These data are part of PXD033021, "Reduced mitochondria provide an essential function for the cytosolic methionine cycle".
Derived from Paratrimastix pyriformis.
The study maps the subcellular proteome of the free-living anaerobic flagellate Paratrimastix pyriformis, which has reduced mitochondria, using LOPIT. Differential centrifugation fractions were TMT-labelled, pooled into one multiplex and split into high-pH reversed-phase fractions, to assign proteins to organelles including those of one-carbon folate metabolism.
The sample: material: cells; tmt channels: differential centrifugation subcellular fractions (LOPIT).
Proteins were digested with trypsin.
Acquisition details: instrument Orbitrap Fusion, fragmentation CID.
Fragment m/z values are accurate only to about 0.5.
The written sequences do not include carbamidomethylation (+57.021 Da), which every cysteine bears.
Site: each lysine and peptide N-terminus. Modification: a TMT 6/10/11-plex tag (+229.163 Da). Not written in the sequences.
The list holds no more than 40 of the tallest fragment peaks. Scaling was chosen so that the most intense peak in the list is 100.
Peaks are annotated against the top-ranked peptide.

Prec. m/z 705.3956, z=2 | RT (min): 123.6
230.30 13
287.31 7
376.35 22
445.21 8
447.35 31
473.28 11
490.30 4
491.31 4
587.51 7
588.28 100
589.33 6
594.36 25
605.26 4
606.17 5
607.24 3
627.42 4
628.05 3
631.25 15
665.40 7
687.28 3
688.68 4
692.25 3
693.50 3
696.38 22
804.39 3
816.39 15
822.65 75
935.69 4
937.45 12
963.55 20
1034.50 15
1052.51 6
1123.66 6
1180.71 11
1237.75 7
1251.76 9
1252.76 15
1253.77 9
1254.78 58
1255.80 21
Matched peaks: y1 +K (376.35), y2 +A (447.35), y3 +F (594.36), y5 +DL (822.65), y6 +D (937.45), y7 +W (1123.66), b1 +G (287.31), b2 +W (473.28), b3 +D (588.28), b5 +DL (816.39), b6 +F (963.55), b7 +A (1034.50), y5-H2O (804.39), a2 (445.21), precursor-H2O²⁺ (696.38), b3 isotope (589.33)
Best hit: GWDDLFAK (prob. 99%)
PTMs: only the fixed ones
Calculated monoisotopic mass: 1408.7756 Da
Precursor error: +0.7 ppm
Share of listed intensity explained: 63%
Taxon: Paratrimastix pyriformis